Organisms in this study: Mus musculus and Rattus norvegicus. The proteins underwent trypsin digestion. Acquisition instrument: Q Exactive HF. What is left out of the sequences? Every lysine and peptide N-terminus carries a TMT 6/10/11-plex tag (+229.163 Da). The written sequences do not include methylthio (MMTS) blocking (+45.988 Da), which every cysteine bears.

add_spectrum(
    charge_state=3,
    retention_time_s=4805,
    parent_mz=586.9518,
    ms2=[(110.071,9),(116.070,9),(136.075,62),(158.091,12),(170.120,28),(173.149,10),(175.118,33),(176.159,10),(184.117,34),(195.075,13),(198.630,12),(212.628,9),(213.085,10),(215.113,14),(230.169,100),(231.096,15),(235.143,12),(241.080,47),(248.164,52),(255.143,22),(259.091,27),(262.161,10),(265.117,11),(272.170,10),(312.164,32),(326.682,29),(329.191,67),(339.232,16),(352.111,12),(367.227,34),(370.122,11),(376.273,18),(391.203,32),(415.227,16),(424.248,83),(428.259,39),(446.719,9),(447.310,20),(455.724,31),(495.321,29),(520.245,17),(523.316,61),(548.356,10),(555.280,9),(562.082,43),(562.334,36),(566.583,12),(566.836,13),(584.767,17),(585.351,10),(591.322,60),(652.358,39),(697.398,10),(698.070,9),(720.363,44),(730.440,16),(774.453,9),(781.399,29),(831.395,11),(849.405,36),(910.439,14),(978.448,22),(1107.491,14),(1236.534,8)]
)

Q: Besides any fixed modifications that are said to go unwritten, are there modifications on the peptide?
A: No reportable modification.

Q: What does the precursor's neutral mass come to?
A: The value is 1757.834 Da, the product of (m/z − 1.00728) and 3.

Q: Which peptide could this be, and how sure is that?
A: {"HGVEEEEEYVGPR": 0.99}

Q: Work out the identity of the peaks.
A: 175.118 [y1], 272.170 [y2], 329.191 [y3], 428.259 [y4], 591.322 [y5], 720.363 [y6], 849.405 [y7], 978.448 [y8], 1107.491 [y9], 1236.534 [y10], 367.227 [b1], 184.117 [b1(2+)], 424.248 [b2], 212.628 [b2(2+)], 523.316 [b3], 262.161 [b3(2+)], 652.358 [b4], 326.682 [b4(2+)], 781.399 [b5], 391.203 [b5(2+)], 910.439 [b6], 455.724 [b6(2+)], 520.245 [b7(2+)], 584.767 [b8(2+)], 158.091 [y1-NH3], 255.143 [y2-NH3], 312.164 [y3-NH3], 831.395 [y7-H2O], 446.719 [b6-H2O(2+)], 339.232 [a1], 495.321 [a3], 231.096 [int. EE-CO], 241.080 [int. EE-H2O], 259.091 [int. EE], 110.071 [immonium H], 136.075 [immonium Y], 230.169 [tag ion]

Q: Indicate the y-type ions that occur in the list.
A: y1, y2, y3, y4, y5, y6, y7, y8, y9 and y10.

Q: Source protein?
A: Bystin (Bysl, Q80WL2, Rattus norvegicus), residues 40 to 52.

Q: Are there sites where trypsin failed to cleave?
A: No site was missed.

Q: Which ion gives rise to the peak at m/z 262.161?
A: m/z 262.161 = b3(2+); the first 3 residues (HGV), charge 2+.